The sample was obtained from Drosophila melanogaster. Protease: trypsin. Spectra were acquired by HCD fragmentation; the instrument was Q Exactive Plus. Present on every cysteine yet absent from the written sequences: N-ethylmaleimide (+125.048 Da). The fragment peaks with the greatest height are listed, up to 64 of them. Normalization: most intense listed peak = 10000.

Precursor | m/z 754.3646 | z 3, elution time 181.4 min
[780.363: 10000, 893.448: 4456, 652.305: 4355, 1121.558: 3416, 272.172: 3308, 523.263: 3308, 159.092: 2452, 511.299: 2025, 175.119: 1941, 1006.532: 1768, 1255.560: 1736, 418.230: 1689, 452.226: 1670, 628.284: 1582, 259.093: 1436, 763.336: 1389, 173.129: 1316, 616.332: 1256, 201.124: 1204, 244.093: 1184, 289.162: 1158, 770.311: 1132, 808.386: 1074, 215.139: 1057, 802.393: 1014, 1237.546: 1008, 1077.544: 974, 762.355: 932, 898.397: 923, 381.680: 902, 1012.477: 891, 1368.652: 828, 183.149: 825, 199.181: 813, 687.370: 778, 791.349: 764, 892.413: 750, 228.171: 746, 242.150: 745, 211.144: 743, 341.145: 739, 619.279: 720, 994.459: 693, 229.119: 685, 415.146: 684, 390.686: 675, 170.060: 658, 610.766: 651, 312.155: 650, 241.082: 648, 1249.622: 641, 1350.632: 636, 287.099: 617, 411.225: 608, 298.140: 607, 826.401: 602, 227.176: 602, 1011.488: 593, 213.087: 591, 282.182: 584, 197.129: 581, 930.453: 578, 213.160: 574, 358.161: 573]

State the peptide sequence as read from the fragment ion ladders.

Precursor neutral mass is 2260.072 Da (m/z 754.3646, charge state 3+).

The y series is read from the C-terminus and starts from water plus a proton (19.018):
y1 175.119: +156.101 = R
y2 289.162: +114.043 = N
y3 452.226: +163.064 = Y
y4 523.263: +71.037 = A
y5 652.305: +129.042 = E
y6 780.363: +128.058 = Q
y7 893.448: +113.085 = L/I
y8 1006.532: +113.084 = L/I
y9 1121.558: +115.026 = D
y10 1249.622: +128.064 = Q
Last y ion to MH+: 1011.46 = a gap, not read here

b ladder (N-terminus first), start = proton (1.007):
b2 259.093: +258.086 = a gap consistent with E + E
b3 358.161: +99.068 = V
b ion 826.401: +468.240 = a gap, not read here
b ion 1012.477: +186.076 = W
b ion 1255.560: +243.083 = a gap that fits D + Q, or E + N, or G + W (order open)
b ion 1368.652: +113.092 = L/I

What the steps support is [gap 258.086]V[gap 468.240]WQDLLQEAYNR; they leave the rest open. I and L are not distinguished.

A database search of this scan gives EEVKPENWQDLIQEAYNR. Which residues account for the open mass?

The gap of 258.086 is EE, calculated 258.085.
The gap of 468.240 is KPEN, calculated 468.233.
Whole peptide: calculated 2260.076 Da, measured 2260.072.

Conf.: very high
Fragment ions: {"175.119": "y1", "289.162": "y2", "452.226": "y3", "523.263": "y4", "652.305": "y5", "780.363": "y6", "390.686": "y6^2", "893.448": "y7", "1006.532": "y8", "1121.558": "y9", "1249.622": "y10", "259.093": "b2", "358.161": "b3", "826.401": "b7", "1012.477": "b8", "1255.560": "b10", "628.284": "b10^2", "1368.652": "b11", "762.355": "y6-H2O", "763.336": "y6-NH3", "381.680": "y6-H2O^2", "241.082": "b2-H2O", "808.386": "b7-H2O", "994.459": "b8-H2O", "1237.546": "b10-H2O", "619.279": "b10-H2O^2", "1350.632": "b11-H2O", "199.181": "internal LI-CO", "201.124": "internal EV-CO", "227.176": "internal LI", "228.171": "internal VK", "229.119": "internal EV", "242.150": "internal IQ", "244.093": "internal EN", "341.145": "internal PEN", "770.311": "internal PENWQD", "159.092": "W immonium"}